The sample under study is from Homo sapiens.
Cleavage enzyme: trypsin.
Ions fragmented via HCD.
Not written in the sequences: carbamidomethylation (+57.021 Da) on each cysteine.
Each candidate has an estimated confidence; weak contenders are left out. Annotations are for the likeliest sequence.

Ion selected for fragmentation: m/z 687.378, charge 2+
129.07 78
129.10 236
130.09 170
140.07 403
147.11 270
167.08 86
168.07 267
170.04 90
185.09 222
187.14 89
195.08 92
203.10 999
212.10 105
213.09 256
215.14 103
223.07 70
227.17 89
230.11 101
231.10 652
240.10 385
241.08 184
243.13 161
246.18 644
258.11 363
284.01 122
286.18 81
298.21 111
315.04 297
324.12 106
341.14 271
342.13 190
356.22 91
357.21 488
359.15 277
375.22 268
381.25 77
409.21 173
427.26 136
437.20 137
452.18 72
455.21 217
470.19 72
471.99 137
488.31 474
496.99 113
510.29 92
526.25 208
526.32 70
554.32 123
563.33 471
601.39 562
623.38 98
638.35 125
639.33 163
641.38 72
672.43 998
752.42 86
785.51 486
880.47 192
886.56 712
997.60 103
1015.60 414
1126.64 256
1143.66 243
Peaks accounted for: y1-H2O = 129.10, y1-NH3 = 130.09, y1 = 147.11, int TL-CO = 187.14, a2 = 203.10, b2-H2O = 213.09, int TL = 215.14, int LL = 227.17, int EQ-CO = 230.11, b2 = 231.10, int EQ-H2O = 240.10, int LE = 243.13, y2 = 246.18, int EQ = 258.11, int TLA = 286.18, int LAL = 298.21, b3-H2O = 341.14, b3-NH3 = 342.13, int LLE = 356.22, y3-H2O = 357.21, b3 = 359.15, y3 = 375.22, b4-H2O = 470.19, y4 = 488.31, y10-H2O²⁺ = 563.33, y5 = 601.39, y6 = 672.43, y7 = 785.51, y8 = 886.56, y9-H2O = 997.60, y9 = 1015.60, y10-NH3 = 1126.64, y10 = 1143.66
ID: TEQETLALLEVK
How sure: firm
Could also be: none
PTMs: none | Molecular formula: C60H104N14O22 | Intensity explained: 72% | Backbone bonds with an ion: 10 of 11 | Protein: Transmembrane protein 79 (TMEM79, Q9BSE2) | Location: 2-13 | Taxon: Homo sapiens | Precursor neutral mass: 1372.741 Da